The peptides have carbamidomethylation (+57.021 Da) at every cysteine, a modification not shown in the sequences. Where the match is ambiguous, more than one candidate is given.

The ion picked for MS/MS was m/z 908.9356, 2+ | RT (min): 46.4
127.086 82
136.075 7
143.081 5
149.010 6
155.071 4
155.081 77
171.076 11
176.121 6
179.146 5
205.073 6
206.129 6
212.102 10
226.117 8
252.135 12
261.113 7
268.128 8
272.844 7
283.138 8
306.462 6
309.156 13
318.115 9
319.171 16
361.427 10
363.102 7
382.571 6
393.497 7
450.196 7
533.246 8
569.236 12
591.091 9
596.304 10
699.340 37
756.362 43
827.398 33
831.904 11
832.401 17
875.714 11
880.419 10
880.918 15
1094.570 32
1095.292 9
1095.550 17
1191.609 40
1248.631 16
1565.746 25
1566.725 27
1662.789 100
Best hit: GPPGP[Oxidation]M[Oxidation]GPPGLAGPPGESGR 60%; GPP[Oxidation]GPM[Oxidation]GPPGLAGPPGESGR 20%; GPP[Oxidation]GP[Oxidation]MGPPGLAGPPGESGR 5%
Measured neutral mass: 1815.857 Da
Peak annotations (first sequence): a2 = 127.086 | internal GP[Oxidation]-CO = 143.081 | b2 = 155.081 | internal GP[Oxidation] = 171.076 | internal AGP = 226.117 | b3 = 252.135 | internal PGP[Oxidation] = 268.128 | b4 = 309.156 | y3 = 319.171 | b6 = 569.236 | y13^2 = 596.304 | y7 = 699.340 | y8 = 756.362 | y9 = 827.398 | y18^2 = 831.904 | y18^2+i = 832.401 | y19^2 = 880.419 | y19^2+i = 880.918 | y13 = 1191.609 | y14 = 1248.631 | y17 = 1565.746 | y18 = 1662.789

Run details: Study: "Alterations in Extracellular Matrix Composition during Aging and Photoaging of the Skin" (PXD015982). The sample under study is from Homo sapiens. Recorded for this sample: material: skin, forearm (sun-exposed); extract: insoluble ECM fraction (CNBr digest). Protease used: trypsin. MS/MS on LTQ Orbitrap Velos, fragmentation by HCD.